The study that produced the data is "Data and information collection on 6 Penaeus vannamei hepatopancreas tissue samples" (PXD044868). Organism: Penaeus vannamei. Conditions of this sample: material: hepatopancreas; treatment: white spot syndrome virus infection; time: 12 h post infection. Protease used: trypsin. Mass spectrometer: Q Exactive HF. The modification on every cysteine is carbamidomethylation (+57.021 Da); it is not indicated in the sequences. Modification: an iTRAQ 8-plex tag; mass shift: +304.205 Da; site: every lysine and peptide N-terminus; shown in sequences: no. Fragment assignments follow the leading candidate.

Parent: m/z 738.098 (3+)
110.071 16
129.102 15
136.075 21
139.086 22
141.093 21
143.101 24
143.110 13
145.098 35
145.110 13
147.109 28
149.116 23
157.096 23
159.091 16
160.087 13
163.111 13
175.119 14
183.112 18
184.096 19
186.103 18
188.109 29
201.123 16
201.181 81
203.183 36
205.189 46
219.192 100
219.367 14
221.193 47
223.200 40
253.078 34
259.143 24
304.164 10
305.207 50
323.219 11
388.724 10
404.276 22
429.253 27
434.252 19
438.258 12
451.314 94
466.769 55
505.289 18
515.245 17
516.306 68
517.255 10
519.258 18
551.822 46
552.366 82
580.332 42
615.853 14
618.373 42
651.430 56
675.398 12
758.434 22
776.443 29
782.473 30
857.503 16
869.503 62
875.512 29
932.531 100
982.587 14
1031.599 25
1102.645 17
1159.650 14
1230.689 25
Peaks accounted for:
ion	m/z
y1	451.314
y2	552.366
y3	651.430
y4	782.473
y5	869.503
y6	982.587
b1	434.252
b2	505.289
b3	618.373
b4	675.398
b5	776.443
b6	875.512
b7	932.531
b8	1031.599
b9	1102.645
b10	1159.650
b11	1230.689
b5-H2O	758.434
b6-H2O	857.503
ID: EALGTVGVAGAISMVTK
Conf.: almost certain
Modifications: only the fixed ones | Monoisotopic mass: 2211.2758 Da | Intensity explained: 36% | Bond coverage: 16 of 16 | Source protein: Pyrroline-5-carboxylate synthetase (C7M84_005978, A0A3R7SUC6) | Location: 578-594 | Protein's organism: Penaeus vannamei | Observed mass: 2211.272 Da | Order not fixed by the main ion series: none